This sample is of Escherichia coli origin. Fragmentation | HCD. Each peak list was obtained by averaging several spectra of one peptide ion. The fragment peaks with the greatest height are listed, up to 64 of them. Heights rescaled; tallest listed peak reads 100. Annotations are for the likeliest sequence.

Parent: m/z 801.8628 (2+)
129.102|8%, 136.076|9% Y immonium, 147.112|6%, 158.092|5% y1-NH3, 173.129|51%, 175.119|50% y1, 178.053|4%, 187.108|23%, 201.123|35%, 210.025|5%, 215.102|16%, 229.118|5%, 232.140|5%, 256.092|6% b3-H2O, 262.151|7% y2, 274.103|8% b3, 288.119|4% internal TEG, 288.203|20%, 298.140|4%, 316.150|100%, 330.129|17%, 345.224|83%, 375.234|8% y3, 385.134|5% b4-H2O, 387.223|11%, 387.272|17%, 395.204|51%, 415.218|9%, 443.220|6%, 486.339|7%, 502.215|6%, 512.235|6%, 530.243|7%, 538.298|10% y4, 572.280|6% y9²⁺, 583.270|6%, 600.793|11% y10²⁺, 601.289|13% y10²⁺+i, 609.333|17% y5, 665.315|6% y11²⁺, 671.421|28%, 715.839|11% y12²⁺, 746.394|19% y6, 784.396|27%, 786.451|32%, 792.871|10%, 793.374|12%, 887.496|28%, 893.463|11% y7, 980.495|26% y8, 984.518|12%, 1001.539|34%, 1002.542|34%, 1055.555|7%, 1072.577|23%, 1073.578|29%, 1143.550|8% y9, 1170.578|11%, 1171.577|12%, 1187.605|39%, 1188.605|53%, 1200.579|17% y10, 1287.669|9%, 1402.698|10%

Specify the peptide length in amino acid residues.
It has 14 residues.

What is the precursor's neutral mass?
1601.711 Da. Working: subtract the proton mass 1.00728 from the m/z, then multiply by 2.

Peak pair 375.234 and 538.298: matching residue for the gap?
The distance between the peaks is 163.064, which fits the residue mass of tyrosine (Y), 163.063.

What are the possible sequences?
GDTEGYSFHAYLSR
Estimated probability: 99%

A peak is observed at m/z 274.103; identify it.
m/z 274.103 is identified as b3, representing the first 3 residues (GDT), charge 1+.

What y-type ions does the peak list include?
y1, y2, y3, y4, y5, y6, y7, y8, y9, y10, y11 and y12.